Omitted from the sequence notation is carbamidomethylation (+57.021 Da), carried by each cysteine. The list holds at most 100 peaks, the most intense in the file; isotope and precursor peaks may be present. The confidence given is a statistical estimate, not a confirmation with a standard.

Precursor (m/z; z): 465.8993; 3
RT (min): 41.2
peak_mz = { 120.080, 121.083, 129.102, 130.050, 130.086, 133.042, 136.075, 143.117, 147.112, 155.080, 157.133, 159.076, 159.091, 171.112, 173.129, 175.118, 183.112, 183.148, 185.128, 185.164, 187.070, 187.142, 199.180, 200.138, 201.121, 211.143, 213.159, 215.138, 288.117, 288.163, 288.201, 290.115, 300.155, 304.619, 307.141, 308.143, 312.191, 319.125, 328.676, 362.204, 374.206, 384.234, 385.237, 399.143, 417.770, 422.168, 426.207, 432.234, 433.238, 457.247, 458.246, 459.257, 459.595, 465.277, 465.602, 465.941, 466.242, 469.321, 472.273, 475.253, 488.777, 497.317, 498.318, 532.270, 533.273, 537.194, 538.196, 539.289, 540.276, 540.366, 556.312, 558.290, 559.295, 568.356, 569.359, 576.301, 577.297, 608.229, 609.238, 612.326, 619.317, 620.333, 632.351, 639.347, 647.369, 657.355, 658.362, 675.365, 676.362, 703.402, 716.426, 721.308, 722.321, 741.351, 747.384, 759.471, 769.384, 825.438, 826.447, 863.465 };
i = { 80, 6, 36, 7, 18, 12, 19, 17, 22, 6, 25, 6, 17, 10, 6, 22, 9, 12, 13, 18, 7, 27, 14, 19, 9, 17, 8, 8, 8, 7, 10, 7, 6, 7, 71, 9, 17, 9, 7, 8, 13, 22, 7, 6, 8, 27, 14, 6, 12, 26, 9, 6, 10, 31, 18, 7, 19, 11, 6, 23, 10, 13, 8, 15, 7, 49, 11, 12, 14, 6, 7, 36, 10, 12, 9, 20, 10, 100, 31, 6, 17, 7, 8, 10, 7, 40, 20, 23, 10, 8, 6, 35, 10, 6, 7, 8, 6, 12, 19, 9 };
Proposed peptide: TPLYTVLADDCK
Confidence in the match: near certain
Mods: only the fixed ones
Chemical formula: C61H98N14O21S
Precursor mass error: +0.6 ppm
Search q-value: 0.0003
Protein match: Argonaute protein wago-1 (wago-1, Q21770)
Position in protein: 850-861
Taxon: Caenorhabditis elegans
Measured neutral mass: 1394.676 Da
Order not shown by the fragments: T1-L3
Matched peaks: 147.112 = y1, 307.141 = y2, 422.168 = y3, 537.194 = y4, 608.229 = y5, 304.619 = y5^2+, 721.308 = y6, 312.191 = b3, 475.253 = b4, 576.301 = b5, 675.365 = b6, 129.102 = y1-H2O, 130.086 = y1-NH3, 290.115 = y2-NH3, 457.247 = b4-H2O, 558.290 = b5-H2O, 657.355 = b6-H2O, 171.112 = a2, 647.369 = a6, 300.155 = int(LAD), 374.206 = int(PLY), 133.042 = imm. C(cam), 136.075 = imm. Y, 308.143 = y2 isotope, 458.246 = b4-H2O isotope, 538.196 = y4 isotope, 559.295 = b5-H2O isotope, 609.238 = y5 isotope, 658.362 = b6-H2O isotope, 676.362 = b6 isotope

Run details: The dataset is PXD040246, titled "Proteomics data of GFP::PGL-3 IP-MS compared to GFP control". This one is from Caenorhabditis elegans. Immunoprecipitation-mass spectrometry was used to identify protein components of PGL granules in heat-stressed Caenorhabditis elegans embryos. GFP::PGL-3 was pulled down with GFP-Trap beads from extracts of embryos grown at 26 °C and compared with a GFP-only control pull-down. Conditions of this sample: material: embryos; treatment: heat stress (26 °C); extract: GFP-Trap immunoprecipitation. Enzyme used for proteolysis: trypsin. Recorded with HCD fragmentation (instrument: Orbitrap Exploris 480).